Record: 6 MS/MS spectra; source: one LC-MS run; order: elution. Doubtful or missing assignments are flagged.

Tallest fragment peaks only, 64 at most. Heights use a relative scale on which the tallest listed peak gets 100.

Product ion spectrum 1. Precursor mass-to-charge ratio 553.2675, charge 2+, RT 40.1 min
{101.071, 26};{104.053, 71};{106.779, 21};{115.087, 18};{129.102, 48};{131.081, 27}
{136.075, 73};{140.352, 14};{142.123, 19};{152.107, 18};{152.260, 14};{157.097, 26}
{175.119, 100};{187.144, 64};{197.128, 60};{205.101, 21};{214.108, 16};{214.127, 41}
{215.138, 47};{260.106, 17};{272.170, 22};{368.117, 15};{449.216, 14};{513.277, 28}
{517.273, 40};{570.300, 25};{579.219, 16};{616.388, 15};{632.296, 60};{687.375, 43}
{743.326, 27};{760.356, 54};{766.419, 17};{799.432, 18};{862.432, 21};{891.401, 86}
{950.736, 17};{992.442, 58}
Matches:
- ITMQN(deam)LNDR 0.50
- LTMQN(deam)LNDR 0.50
The I/L forms fit the peaks equally well.
Fragment ions, assuming the first: imm. Q at 101.071, imm. M at 104.053, y1 at 175.119, a2 at 187.144, b2-H2O at 197.128, b2 at 215.138, int MQ at 260.106, y4 at 517.273, y5 at 632.296, y6-NH3 at 743.326, y6 at 760.356, y7 at 891.401, y8 at 992.442

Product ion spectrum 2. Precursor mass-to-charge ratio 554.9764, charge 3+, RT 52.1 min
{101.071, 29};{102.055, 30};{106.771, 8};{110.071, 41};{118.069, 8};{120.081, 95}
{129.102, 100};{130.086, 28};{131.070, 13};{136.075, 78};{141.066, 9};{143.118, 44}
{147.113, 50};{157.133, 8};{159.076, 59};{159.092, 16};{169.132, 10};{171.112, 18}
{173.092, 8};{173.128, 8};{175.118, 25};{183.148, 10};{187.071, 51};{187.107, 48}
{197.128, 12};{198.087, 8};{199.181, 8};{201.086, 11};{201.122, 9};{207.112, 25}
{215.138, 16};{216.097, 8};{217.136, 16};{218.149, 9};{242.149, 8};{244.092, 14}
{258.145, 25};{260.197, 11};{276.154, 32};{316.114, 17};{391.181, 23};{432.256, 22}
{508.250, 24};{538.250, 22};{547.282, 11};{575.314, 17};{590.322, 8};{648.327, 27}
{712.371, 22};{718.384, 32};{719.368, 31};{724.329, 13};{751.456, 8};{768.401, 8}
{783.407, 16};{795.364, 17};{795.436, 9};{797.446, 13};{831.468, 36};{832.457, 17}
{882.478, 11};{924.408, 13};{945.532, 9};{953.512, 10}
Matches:
- HGK(glut)APILIATDVASR 0.80
Fragment ions: imm. H at 110.071, y1 at 175.118, y4 at 432.256, b4 at 508.250, y5 at 547.282, y6 at 648.327, b6 at 718.384, y7 at 719.368, b7 at 831.468, y8 at 832.457, y9 at 945.532

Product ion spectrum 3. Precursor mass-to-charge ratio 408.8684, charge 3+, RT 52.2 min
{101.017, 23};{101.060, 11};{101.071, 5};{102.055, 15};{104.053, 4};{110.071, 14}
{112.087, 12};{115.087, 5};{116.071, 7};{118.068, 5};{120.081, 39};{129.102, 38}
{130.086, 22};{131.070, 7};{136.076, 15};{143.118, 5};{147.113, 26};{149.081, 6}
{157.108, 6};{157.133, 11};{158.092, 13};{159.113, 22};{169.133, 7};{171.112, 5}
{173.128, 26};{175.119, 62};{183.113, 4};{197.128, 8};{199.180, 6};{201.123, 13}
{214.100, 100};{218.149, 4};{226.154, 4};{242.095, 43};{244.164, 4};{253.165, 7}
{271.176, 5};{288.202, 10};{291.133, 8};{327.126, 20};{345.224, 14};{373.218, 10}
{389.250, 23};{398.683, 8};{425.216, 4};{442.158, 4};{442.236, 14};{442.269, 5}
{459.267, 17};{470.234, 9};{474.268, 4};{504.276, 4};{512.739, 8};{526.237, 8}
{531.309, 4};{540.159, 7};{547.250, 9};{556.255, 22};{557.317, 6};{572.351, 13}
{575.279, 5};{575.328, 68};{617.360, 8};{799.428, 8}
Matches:
- LSVEADINGLR, carrying a calcium ion in place of two protons (+37.947 Da) at an undetermined site 0.90
Fragment ions: imm. E at 102.055, imm. R-NH3 at 112.087, y1-H2O at 157.108, y1-NH3 at 158.092, a2 at 173.128, y1 at 175.119, b2-H2O at 183.113, b2 at 201.123, y2-NH3 at 271.176, y2 at 288.202, y3 at 345.224, y7(2+) at 398.683, y4-NH3 at 442.236, y4 at 459.267, y9(2+) at 512.739, y10-H2O(2+) at 547.250, y10(2+) at 556.255, y5 at 572.351

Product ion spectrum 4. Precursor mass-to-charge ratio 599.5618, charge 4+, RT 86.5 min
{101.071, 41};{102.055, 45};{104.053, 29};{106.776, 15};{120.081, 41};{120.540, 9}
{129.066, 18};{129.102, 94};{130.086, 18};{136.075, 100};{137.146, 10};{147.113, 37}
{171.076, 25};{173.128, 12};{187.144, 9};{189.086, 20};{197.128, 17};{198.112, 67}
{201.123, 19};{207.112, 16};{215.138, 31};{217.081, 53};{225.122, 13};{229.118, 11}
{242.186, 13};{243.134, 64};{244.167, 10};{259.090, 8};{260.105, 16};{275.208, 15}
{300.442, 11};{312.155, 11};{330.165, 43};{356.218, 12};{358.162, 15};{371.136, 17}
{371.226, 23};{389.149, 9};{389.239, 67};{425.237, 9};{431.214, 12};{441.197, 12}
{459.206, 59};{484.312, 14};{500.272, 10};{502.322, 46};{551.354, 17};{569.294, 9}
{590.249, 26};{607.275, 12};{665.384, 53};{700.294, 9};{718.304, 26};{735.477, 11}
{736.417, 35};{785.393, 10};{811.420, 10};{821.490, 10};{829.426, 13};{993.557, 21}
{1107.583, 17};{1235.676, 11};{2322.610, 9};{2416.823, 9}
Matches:
- TDLEMQIESLKEELAYLK(glut)K 0.90
Formula: C106H175N23O37S; Error: -2.5 ppm; Bonds covered: 12 of 18; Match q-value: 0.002; Order not fixed by the main ion series: T1-D2, I7-L10, E12-L14
Fragment ions: imm. Q at 101.071, imm. E at 102.055, imm. M at 104.053, y1-H2O at 129.102, y1-NH3 at 130.086, imm. Y at 136.075, y1 at 147.113, int SL-CO at 173.128, a2 at 189.086, int SL at 201.123, int LE-CO at 215.138, b2 at 217.081, int LE-H2O at 225.122, int DL at 229.118, int LK at 242.186, int LE at 243.134, int EE at 259.090, int MQ at 260.105, b3-H2O at 312.155, b3 at 330.165, int LK(glut) at 356.218, int DLE at 358.162, int EMQ-H2O at 371.136, y2-H2O at 371.226, int EMQ at 389.149, y2 at 389.239, a4 at 431.214, b4-H2O at 441.197, b4 at 459.206, y3-H2O at 484.312, int LKEE at 500.272, y3 at 502.322, b5 at 590.249, y4 at 665.384, b6-H2O at 700.294, b6 at 718.304, y5 at 736.417, y8 at 1107.583, y9 at 1235.676

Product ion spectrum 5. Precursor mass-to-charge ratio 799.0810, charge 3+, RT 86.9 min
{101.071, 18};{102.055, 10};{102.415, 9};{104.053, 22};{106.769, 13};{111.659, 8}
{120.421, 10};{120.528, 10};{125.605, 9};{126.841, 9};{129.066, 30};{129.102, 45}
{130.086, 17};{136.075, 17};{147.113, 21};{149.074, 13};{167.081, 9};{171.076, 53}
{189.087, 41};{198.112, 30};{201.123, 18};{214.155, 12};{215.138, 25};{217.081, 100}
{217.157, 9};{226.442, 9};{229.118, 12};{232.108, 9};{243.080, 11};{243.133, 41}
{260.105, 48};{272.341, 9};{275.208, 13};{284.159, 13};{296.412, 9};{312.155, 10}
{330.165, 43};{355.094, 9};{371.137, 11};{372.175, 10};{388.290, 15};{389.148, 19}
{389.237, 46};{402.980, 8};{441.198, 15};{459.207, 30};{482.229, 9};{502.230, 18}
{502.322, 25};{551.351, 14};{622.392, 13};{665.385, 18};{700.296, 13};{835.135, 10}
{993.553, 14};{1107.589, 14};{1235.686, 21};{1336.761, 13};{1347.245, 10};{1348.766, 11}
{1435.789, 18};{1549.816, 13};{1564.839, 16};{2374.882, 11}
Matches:
- TDLEMQIESLK(glut)EELAYLKK 0.45
- TDLEMQIESLKEELAYLK(glut)K 0.10
Localization is not certain.
Fragment ions, assuming the first: imm. Q at 101.071, imm. E at 102.055, imm. M at 104.053, y1-H2O at 129.102, y1-NH3 at 130.086, imm. Y at 136.075, y1 at 147.113, a2 at 189.087, b2 at 217.081, y2 at 275.208, b3-H2O at 312.155, b3 at 330.165, int EMQ-H2O at 371.137, int EEL at 372.175, y3 at 388.290, int EMQ at 389.148, b4-H2O at 441.198, b4 at 459.207, int LEMQ at 502.230, y4 at 551.351, y5 at 622.392, b6-H2O at 700.296, y8 at 993.553, y9 at 1235.686, y10 at 1348.766, y11 at 1435.789, y12 at 1564.839

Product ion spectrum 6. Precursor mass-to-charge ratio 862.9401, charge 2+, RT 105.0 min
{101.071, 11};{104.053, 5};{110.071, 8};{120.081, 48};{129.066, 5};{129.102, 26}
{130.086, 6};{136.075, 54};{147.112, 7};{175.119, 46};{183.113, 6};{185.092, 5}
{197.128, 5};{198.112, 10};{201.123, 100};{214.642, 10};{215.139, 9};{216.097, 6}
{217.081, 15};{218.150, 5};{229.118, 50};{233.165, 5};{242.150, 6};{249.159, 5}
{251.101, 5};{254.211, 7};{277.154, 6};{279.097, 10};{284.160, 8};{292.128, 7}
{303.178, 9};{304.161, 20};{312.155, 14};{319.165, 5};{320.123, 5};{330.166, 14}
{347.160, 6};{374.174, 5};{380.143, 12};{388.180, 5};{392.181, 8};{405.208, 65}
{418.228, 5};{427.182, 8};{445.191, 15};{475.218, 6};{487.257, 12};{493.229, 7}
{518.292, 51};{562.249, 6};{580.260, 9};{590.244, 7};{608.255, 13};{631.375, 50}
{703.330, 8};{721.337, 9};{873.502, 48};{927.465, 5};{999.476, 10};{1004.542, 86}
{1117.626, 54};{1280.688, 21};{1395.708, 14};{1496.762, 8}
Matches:
- DLTDYLMK(glut)ILTER 0.90
Formula: C76H125N17O26S; Error: -2.7 ppm; Bonds covered: 11 of 12; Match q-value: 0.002; Order not fixed by the main ion series: D1-L2
Fragment ions: imm. M at 104.053, imm. Y at 136.075, y1 at 175.119, int LT-H2O at 197.128, a2 at 201.123, int LT at 215.139, int TD at 217.081, b2 at 229.118, int YL-CO at 249.159, int DY-CO at 251.101, int YL at 277.154, int DY at 279.097, y2 at 304.161, b3-H2O at 312.155, b3 at 330.166, int MK(glut) at 374.174, int TDY at 380.143, y3-NH3 at 388.180, int DYL at 392.181, y3 at 405.208, b4-H2O at 427.182, b4 at 445.191, int LMK(glut) at 487.257, int LTDY at 493.229, y4 at 518.292, a5 at 580.260, b5-H2O at 590.244, b5 at 608.255, y5 at 631.375, b6-H2O at 703.330, b6 at 721.337, y6 at 873.502, y7 at 1004.542, y8 at 1117.626, y9 at 1280.688, y10 at 1395.708, y11 at 1496.762

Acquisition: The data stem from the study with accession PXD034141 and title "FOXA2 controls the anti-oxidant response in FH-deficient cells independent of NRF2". Species of origin: Mus musculus. Recorded for this sample: strain: Fh1-/- clone 1 cell line; material: cells; genotype: Fh1 knockout; time: 48 hours culture; extract: RIME immunoprecipitation, on-bead tryptic digest. The sample was digested using trypsin. Measured on Q Exactive HF (HCD).